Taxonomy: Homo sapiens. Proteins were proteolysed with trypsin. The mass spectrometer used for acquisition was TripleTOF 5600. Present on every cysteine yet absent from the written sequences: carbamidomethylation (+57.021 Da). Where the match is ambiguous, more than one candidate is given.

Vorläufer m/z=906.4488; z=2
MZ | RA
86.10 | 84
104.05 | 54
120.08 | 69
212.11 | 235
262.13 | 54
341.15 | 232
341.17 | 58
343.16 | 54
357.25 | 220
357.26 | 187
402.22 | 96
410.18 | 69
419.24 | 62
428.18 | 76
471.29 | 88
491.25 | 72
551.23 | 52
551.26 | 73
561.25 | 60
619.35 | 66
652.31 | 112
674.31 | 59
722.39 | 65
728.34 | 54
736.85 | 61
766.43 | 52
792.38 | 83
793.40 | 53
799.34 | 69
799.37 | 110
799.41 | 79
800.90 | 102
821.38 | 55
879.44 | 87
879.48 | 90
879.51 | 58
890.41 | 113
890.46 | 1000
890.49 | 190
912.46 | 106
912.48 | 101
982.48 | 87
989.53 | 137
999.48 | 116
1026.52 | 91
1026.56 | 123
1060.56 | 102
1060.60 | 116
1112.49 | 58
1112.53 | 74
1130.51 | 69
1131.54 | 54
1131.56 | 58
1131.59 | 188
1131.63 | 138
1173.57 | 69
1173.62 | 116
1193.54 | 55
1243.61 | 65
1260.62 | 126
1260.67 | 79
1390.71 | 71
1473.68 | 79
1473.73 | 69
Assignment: MEGNAKPATLFCFAVR (90%)
PTMs: only the fixed ones | Chemical formula: C80H126N22O22S2 | Precursor mass error: -1.5 ppm | Explained intensity: 9% | Cleavages seen: 4 of 15 | Protein: Clathrin heavy chain 2 (CLTCL1, P53675) | Residues: 206-221 | Precursor neutral mass: 1810.883 Da | Stretches of unproven order: M1-P7, L10-F11, C12-R16
Peak assignments:
652.31 → y5
912.48 → y7
728.34 → b7
799.37 → b8
86.10 → L/I immonium
104.05 → M immonium
120.08 → F immonium